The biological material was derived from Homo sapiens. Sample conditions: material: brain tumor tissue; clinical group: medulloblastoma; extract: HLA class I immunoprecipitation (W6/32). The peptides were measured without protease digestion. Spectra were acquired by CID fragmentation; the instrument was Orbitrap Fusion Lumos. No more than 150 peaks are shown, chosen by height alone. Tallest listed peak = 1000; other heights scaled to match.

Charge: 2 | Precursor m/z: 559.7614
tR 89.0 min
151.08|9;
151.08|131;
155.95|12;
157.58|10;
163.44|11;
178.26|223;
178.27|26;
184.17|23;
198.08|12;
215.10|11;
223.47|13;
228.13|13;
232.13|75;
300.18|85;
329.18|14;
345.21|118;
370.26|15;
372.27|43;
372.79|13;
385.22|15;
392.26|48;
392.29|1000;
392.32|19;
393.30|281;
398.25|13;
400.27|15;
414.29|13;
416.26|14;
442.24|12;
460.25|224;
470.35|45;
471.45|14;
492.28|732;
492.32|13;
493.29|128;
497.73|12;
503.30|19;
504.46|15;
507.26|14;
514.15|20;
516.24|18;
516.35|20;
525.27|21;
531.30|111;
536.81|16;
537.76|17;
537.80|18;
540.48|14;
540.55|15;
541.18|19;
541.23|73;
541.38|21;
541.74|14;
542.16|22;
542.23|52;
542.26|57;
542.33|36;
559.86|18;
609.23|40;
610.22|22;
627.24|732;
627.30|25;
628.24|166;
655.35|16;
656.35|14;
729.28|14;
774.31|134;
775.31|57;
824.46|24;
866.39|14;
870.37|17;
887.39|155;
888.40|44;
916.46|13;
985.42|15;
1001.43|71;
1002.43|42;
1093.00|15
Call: DSFNYFINV
Estimated confidence: almost certain, 99%
PTMs: none
Molecular formula: C53H71N11O16
Calculated mass: 1117.5080 Da
Error: +0.2 ppm
Bonds covered: 6 of 8
From protein: DNA-directed RNA polymerase III subunit RPC2 (POLR3B, Q9NW08)
Protein's organism: Homo sapiens
Observed mass: 1117.508 Da
Order taken from the database: D1-S2, F3-N4
Ions assigned:
492.28  y4
627.24  b5
628.24  b5 iso1
887.39  b7
774.31  b6
493.29  y4 iso1
345.21  y3
232.13  y2
1001.43  b8
775.31  b6 iso1
888.40  b7 iso1
1002.43  b8 iso1
609.23  b5-H2O
610.22  b5-NH3
870.37  b7-NH3
655.35  y5
916.46  y7
228.13  internal-IN
215.10  y2-NH3